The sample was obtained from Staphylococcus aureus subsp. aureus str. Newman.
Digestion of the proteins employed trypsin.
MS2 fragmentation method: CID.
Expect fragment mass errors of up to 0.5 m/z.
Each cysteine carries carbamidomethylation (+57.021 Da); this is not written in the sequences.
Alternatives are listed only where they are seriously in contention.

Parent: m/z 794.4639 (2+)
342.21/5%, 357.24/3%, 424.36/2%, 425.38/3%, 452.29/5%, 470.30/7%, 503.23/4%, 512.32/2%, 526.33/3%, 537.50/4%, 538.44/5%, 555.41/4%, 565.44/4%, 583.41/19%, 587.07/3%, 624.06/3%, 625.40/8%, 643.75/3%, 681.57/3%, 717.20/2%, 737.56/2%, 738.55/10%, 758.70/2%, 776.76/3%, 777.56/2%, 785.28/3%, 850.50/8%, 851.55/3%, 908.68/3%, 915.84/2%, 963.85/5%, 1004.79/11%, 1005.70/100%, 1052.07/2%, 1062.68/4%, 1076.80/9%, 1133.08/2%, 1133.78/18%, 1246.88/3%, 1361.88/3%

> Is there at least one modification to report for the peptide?
Yes, a heavy SILAC label on K15.

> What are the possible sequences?
LLDLGAPGIIVQNEK(+8.01) [99%]

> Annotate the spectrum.
342.21: b3, 512.32: b5, 526.33: y4, 555.41: a6, 565.44: b6-H2O, 583.41: b6, 624.06: y12 2+, 625.40: y5, 681.57: y13 2+, 737.56: b8, 738.55: y6, 850.50: b9, 908.68: y8, 1005.70: y9, 1062.68: b11, 1076.80: y10, 1133.78: y11, 1246.88: y12, 1361.88: y13

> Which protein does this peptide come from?
DNA-directed RNA polymerase subunit beta' (rpoC, P0C1T4), residues 271 to 285; number of other genes with the same peptide: 2.

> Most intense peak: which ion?
The ion observed at m/z 1005.70 is y9. It represents the last 9 residues (PGIIVQNEK), charge 1+.